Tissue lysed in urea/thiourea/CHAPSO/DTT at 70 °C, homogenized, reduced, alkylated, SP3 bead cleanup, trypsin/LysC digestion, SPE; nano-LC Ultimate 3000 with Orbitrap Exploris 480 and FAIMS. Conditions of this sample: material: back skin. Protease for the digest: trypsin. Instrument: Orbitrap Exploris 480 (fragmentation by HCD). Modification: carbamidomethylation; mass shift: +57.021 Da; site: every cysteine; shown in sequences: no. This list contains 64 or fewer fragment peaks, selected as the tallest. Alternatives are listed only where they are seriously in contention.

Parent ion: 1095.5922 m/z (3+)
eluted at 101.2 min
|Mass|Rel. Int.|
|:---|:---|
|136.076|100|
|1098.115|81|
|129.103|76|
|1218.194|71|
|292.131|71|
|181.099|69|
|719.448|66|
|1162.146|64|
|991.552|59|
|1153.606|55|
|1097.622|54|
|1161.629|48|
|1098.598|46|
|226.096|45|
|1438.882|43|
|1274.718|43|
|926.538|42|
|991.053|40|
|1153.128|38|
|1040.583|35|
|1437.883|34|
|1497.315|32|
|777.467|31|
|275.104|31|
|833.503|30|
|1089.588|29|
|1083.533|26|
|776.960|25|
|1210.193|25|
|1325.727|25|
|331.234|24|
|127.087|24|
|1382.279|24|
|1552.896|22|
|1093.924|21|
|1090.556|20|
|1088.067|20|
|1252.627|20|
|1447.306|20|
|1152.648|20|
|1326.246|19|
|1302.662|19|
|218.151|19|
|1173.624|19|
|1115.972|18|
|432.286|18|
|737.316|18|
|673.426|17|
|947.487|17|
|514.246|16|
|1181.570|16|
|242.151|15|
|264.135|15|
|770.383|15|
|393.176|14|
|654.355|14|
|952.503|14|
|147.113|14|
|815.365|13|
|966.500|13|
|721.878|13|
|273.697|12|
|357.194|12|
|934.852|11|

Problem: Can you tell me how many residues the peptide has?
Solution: It contains 29 residues.

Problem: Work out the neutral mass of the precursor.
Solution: The value is 3283.755 Da, the product of (m/z − 1.00728) and 3.

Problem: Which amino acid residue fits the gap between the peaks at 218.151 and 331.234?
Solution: The peaks are 113.083 apart, matching leucine or isoleucine (L/I) with residue mass 113.084.

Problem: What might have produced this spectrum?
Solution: YQTENTLLQNVEADIN(+0.98)GLRPLLDQLTLAK
Est. probability: 98%

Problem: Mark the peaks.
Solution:
129.103,y1-H2O
136.076,imm. Y
147.113,y1
218.151,y2
242.151,LQ internal
264.135,a2
275.104,b2-NH3
292.131,b2
331.234,y3
393.176,b3
432.286,y4
673.426,y6
719.448,y13++
737.316,b6
776.960,y14++
777.467,y14++ isotope
833.503,y15++
926.538,y17++
991.053,y18++
991.552,y18++ isotope
1040.583,y19++
1089.588,p-H2O+++
1097.622,y20++
1098.115,y20++ isotope
1152.648,y21-H2O++
1153.128,y21-NH3++
1161.629,y21++
1218.194,y22++
1274.718,y23++
1382.279,y25++
1437.883,y13
1438.882,y13 isotope
1497.315,y27++
1552.896,y14

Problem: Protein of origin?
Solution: Keratin, type I cytoskeletal 15-like (LOC110074853, A0ABM5GRS4, Pogona vitticeps), residues 251 to 279.

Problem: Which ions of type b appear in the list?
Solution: b2, b3 and b6.

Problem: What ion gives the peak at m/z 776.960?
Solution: The identity of the m/z 776.960 peak is y14++: the last 14 residues (NGLRPLLDQLTLAK), charge 2+.